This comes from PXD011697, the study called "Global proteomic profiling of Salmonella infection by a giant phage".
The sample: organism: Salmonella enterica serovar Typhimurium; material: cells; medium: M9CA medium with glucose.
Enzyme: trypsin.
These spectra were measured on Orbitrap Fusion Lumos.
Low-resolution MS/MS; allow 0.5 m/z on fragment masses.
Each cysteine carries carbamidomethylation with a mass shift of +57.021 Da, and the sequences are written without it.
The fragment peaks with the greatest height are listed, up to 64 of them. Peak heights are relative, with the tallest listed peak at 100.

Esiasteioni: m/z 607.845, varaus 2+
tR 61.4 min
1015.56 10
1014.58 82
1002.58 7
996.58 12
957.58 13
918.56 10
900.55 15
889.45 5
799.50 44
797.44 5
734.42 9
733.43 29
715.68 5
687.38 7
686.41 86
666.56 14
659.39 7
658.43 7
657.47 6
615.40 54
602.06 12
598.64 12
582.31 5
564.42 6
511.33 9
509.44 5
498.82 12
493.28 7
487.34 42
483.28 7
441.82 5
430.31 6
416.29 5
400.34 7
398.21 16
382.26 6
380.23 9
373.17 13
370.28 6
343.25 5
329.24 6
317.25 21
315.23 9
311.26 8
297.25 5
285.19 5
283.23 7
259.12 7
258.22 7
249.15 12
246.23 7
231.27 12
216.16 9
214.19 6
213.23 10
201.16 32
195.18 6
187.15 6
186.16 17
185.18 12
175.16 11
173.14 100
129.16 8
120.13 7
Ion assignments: y1 (175.16) | y2 (246.23) | y3 (317.25) | y4 (430.31) | y5 (487.34) | y6 (615.40) | y7 (686.41) | y8 (799.50) | y8^2 (400.34) | y9 (900.55) | y10 (957.58) | y11 (1014.58) | y12^2 (564.42) | b2 (201.16) | b3 (258.22) | b4 (315.23) | b5 (416.29) | y11-H2O (996.58) | y11-H2O^2 (498.82) | b4-H2O (297.25) | b5-H2O (398.21) | b6-H2O (511.33) | b7-H2O (582.31) | a2 (173.14) | y7+i (687.38) | y11+i (1015.56)
Sequence: SLGGTLAQGIAAR, probability 99%
Calculated monoisotopic mass: 1213.6779 Da | Measured neutral mass: 1213.675 Da | Termini: one end was not made by the enzyme | Order not shown by the fragments: none